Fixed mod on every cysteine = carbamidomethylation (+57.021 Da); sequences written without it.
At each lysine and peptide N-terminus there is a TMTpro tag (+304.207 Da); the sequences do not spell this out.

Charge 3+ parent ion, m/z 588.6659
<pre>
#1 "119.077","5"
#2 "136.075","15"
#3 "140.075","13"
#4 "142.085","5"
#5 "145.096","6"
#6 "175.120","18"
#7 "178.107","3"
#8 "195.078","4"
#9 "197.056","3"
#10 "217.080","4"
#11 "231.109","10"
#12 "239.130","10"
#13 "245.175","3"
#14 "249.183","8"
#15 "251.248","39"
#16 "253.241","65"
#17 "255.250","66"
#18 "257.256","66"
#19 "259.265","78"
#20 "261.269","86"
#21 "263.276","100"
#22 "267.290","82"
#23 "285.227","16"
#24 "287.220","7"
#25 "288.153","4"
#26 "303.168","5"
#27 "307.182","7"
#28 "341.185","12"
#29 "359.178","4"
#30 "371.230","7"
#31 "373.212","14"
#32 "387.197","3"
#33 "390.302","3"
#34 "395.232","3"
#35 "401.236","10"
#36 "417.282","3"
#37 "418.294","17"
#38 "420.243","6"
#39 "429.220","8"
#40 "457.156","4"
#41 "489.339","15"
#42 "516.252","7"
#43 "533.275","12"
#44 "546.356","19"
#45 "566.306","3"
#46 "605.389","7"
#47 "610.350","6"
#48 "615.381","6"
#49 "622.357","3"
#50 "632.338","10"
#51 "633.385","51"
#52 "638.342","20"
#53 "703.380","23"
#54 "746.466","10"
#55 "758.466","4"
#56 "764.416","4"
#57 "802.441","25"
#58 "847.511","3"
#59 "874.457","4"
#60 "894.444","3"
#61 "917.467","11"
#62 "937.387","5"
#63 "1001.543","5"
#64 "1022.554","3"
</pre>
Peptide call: LAGSLTDVAVETQR [very strong]
Mods: only the fixed ones | Chemical formula: C69[13C]7H131N19[15N]2O26 | Calculated mass: 1762.9750 Da | Mass error: +0.5 ppm | Matched intensity: 23% | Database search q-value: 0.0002 | Stretches of unproven order: E11-Q13
Peak labels:
| m/z | ion |
|---|---|
| 633.39 | b4 |
| 802.44 | y7 |
| 703.38 | y6 |
| 638.34 | y12^2 |
| 546.36 | b3 |
| 175.12 | y1 |
| 418.29 | b1 |
| 489.34 | b2 |
| 533.28 | y4 |
| 917.47 | y8 |
| 746.47 | b5 |
| 632.34 | y5 |
| 615.38 | b4-H2O |
| 387.20 | y3-NH3 |
| 847.51 | b6 |
| 390.30 | a1 |
| 566.31 | y10^2 |

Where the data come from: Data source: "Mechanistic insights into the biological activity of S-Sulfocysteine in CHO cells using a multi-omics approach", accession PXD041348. The sample was prepared from Cricetulus griseus. Sample details: run type: fraction series; strain: CHO-K1 GS; material: cells; extract: tryptic peptides, high pH reversed-phase fraction; fraction: fraction 2. Digestion was done with trypsin. Tandem mass spectra were obtained on timsTOF Pro.